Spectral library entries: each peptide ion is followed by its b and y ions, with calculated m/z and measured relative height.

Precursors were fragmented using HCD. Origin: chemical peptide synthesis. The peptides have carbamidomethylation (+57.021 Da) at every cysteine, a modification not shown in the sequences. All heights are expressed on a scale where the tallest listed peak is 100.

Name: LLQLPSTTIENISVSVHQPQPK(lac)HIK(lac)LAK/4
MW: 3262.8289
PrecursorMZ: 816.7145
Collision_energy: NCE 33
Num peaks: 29
147.11 21 y1
218.15 6 y2
227.18 37 b2
331.23 4 y3
355.23 100 b3
468.32 14 b4
531.35 16 y4
539.83 8 y8^2+
644.43 6 y5
652.39 13 y10^2+
652.40 13 b6
781.49 7 y6
784.95 16 y12^2+
878.00 13 y14^2+
927.53 15 y15^2+
932.85 10 y24^3+
970.54 12 y25^3+
971.05 35 y16^2+
1027.59 12 y17^2+
1078.66 31 y8
1084.61 14 y18^2+
1149.13 31 y19^2+
1205.68 17 y20^2+
1256.20 12 y21^2+
1303.77 63 y10
1306.72 8 y22^2+
1350.24 9 y23^2+
1398.77 8 y24^2+
1568.89 9 y12

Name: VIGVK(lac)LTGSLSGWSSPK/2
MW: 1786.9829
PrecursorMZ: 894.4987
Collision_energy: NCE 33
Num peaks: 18
147.11 12 y1
213.16 38 b2
244.17 21 y2
270.18 55 b3
331.20 12 y3
369.25 14 b4
418.23 11 y4
569.37 13 b5
604.31 5 y5
661.33 17 y6
748.36 23 y7
861.45 12 y8
948.48 19 y9
1005.50 52 y10
1106.55 100 y11
1219.63 90 y12
1419.75 45 y13
1575.84 19 y15

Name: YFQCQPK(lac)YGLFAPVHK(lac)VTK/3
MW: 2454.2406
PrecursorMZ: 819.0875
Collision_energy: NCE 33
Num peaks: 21
147.11 25 y1
248.16 20 y2
311.14 21 b2
342.71 9 y5^2+
347.23 18 y3
439.20 24 b3
440.77 26 y7^2+
476.28 14 y8^2+
547.34 21 y4
634.87 9 y11^2+
684.40 38 y5
716.40 9 y12^2+
783.47 8 y6
816.46 9 y13^2+
864.99 44 y14^2+
880.53 100 y7
951.56 48 y8
1098.63 37 y9
1268.74 45 y11
1431.80 29 y12
1728.97 21 y14

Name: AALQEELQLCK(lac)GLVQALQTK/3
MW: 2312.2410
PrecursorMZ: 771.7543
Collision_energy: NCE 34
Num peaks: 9
143.08 56 b2
147.11 72 y1
256.17 90 b3
384.22 66 b4
394.24 64 y7^2+
489.30 69 y4
513.27 67 b5
560.34 52 y5
957.57 100 y9

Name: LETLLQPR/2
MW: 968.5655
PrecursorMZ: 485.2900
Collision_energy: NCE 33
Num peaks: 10
175.12 20 y1
243.13 34 b2
257.16 1 y4^2+
272.17 24 y2
344.18 12 b3
400.23 17 y3
513.31 47 y4
626.40 22 y5
727.45 100 y6
856.49 23 y7

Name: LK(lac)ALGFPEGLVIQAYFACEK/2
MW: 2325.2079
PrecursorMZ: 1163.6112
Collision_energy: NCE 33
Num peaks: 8
147.11 6 y1
276.16 4 y2
314.21 69 b2
385.24 100 b3
498.33 7 b4
555.35 5 b5
702.42 9 b6
1398.71 7 y12

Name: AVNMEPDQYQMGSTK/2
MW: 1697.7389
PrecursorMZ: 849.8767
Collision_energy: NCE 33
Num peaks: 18
147.11 3 y1
171.11 16 b2
248.16 3 y2
285.16 57 b3
335.19 2 y3
392.21 11 y4
416.20 6 b4
523.25 17 y5
545.24 3 b5
577.76 7 y10^2+
651.31 11 y6
814.38 12 y7
942.43 13 y8
1057.46 6 y9
1154.51 100 y10
1283.56 12 y11
1414.60 6 y12
1528.64 3 y13

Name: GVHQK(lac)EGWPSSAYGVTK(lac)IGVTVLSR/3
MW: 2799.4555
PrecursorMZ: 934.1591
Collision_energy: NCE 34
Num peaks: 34
157.10 5 b2
175.12 18 y1
262.15 11 y2
294.16 3 b3
375.24 9 y3
376.19 2 b6^2+
422.21 6 b4
474.30 7 y4
497.74 4 b8^2+
546.27 4 b9^2+
575.35 21 y5
622.33 8 b5
668.82 2 b12^2+
674.42 12 y6
731.44 100 y7
751.37 12 b6
808.39 12 b7
844.53 63 y8
994.47 61 b8
1044.64 28 y9
1091.53 2 b9
1145.69 52 y10
1178.56 2 b10
1244.76 8 y11
1265.59 3 b11
1301.78 30 y12
1336.63 9 b12
1464.84 13 y13
1499.69 4 b13
1535.88 3 y14
1556.71 4 b14
1622.91 3 y15
1655.78 3 b15
1756.83 4 b16

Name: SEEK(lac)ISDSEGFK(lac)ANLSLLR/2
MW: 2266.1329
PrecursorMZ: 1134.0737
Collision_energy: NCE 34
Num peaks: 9
175.12 100 y1
217.08 9 b2
288.20 12 y2
346.12 9 b3
546.24 18 b4
715.45 11 y6
786.48 11 y7
1190.69 12 y10
1406.76 11 y12

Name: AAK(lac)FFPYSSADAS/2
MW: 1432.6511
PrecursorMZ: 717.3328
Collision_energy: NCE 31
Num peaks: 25
106.05 16 y1
143.08 8 b2
177.09 40 y2
292.11 7 y3
343.20 100 b3
363.15 6 y4
367.70 11 b6^2+
449.23 6 b7^2+
450.18 10 y5
490.27 46 b4
492.74 3 b8^2+
537.22 3 y6
629.29 2 b11^2+
637.33 58 b5
646.30 5 y11^2+
700.28 1 y7
734.39 18 b6
797.33 31 y8
897.45 12 b7
944.40 5 y9
984.48 3 b8
1071.51 3 b9
1091.47 3 y10
1291.58 1 y11
1328.62 1 b12